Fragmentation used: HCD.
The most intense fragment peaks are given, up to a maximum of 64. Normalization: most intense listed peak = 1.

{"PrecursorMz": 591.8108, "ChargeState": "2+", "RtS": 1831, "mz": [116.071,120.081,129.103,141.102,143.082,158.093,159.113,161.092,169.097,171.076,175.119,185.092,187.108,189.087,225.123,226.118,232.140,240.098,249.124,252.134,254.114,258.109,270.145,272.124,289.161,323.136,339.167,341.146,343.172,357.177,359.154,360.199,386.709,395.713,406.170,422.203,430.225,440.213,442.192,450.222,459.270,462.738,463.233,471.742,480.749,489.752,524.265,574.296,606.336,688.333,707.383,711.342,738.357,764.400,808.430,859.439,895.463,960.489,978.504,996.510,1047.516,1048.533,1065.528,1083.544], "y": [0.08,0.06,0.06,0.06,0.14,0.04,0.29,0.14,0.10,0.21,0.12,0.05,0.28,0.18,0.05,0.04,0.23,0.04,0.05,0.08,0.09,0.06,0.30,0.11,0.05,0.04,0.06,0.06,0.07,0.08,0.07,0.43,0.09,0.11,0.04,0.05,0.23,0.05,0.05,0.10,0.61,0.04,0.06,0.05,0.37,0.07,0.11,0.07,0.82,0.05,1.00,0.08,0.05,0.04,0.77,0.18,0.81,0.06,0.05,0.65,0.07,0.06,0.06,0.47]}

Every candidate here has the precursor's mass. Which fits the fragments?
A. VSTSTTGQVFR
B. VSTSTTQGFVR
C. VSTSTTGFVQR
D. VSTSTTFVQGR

Answer: D
Match counts for b and y ions: 8 for A, 8 for B, 8 for C and 11 for D.

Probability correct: 0.99
Peak annotations:
- 707.383: y6
- 606.336: y5
- 895.463: y8
- 808.430: y7
- 996.510: y9
- 459.270: y4
- 1083.544: y10
- 360.199: y3
- 270.145: b3-H2O
- 159.113: a2
- 187.108: b2
- 232.140: y2
- 171.076: internal ST-H2O
- 189.087: internal ST
- 161.092: internal ST-CO
- 175.119: y1
- 395.713: y7-H2O²⁺
- 169.097: b2-H2O
- 357.177: b4-H2O
- 489.752: y9-H2O²⁺
- 343.172: y3-NH3
- 120.081: F immonium
- 1065.528: y10-H2O
- 978.504: y9-H2O
- 249.124: internal TF
- 158.093: y1-NH3